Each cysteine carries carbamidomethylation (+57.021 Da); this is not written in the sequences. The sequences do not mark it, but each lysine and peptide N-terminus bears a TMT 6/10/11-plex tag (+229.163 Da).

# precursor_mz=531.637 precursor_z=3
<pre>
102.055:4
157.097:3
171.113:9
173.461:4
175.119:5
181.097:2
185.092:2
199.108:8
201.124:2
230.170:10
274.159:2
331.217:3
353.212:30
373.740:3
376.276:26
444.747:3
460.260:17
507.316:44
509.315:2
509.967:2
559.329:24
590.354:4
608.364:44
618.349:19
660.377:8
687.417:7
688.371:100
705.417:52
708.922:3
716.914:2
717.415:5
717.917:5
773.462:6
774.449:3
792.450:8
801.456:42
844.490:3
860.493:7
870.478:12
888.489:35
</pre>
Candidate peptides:
1) TEVELSPTMK	secure
PTMs: only the fixed ones; Formula: C64[13C]8H123N13[15N]2O22S; Calculated mass: 1591.8897 Da; Intensity explained: 88%; Backbone bonds with an ion: 9 of 9
Fragment annotation:
y1 +K: 376.28
y2 +M: 507.32
y3 +T: 608.36
y4 +P: 705.42
y4^2: 353.21
y5 +S: 792.45
b1 +T: 331.22
b2 +E: 460.26
b3 +V: 559.33
b4 +E: 688.37
b5 +L: 801.46
b6 +S: 888.49
y3-H2O: 590.35
b6-H2O: 870.48
a4: 660.38
a5: 773.46
a6: 860.49
SP-CO internal: 157.10
PT-CO internal: 171.11
PT-H2O internal: 181.10
SP internal: 185.09
PT internal: 199.11
LS internal: 201.12
imm E: 102.06
cleaved tag: 230.17

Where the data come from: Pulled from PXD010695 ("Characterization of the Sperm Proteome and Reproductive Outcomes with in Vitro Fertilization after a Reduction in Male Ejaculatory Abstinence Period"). Organism of origin: Homo sapiens. Conditions of this sample: material: sperm from semen; clinical group: normal. The proteins had been digested by trypsin. Recorded with HCD fragmentation (instrument: Orbitrap Fusion).